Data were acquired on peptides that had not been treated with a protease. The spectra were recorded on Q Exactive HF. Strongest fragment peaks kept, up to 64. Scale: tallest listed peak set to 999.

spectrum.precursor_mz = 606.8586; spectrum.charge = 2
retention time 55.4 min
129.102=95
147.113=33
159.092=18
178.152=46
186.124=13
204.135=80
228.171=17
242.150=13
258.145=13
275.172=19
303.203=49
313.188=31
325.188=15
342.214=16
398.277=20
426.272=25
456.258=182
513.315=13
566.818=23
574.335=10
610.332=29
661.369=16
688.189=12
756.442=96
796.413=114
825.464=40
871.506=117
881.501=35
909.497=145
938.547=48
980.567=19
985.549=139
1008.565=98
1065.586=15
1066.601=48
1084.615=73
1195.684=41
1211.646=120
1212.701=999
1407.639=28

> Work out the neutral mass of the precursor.
That works out to 1211.703 Da: (m/z − 1.00728) × 2.

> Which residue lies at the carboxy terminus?
Lysine (K).

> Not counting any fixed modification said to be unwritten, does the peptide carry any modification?
None.

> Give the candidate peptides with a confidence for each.
KVNPLSWIQK (confidence 99%)

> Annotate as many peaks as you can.
147.113 [y1] | 275.172 [y2] | 574.335 [y4] | 661.369 [y5] | 871.506 [y7] | 985.549 [y8] | 1084.615 [y9] | 228.171 [b2] | 342.214 [b3] | 825.464 [b7] | 938.547 [b8] | 1066.601 [b9] | 129.102 [y1-H2O] | 258.145 [y2-NH3] | 756.442 [y6-H2O] | 325.188 [b3-NH3] | 159.092 [imm. W]

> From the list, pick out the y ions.
y1, y2, y4, y5, y7, y8 and y9.

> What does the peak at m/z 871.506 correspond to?
m/z 871.506 is identified as y7, representing the last 7 residues (PLSWIQK), charge 1+.

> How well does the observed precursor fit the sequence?
Taking 606.8586 as the calculated m/z, the error equals 0.0 ppm.

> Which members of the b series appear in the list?
b2, b3, b7, b8 and b9.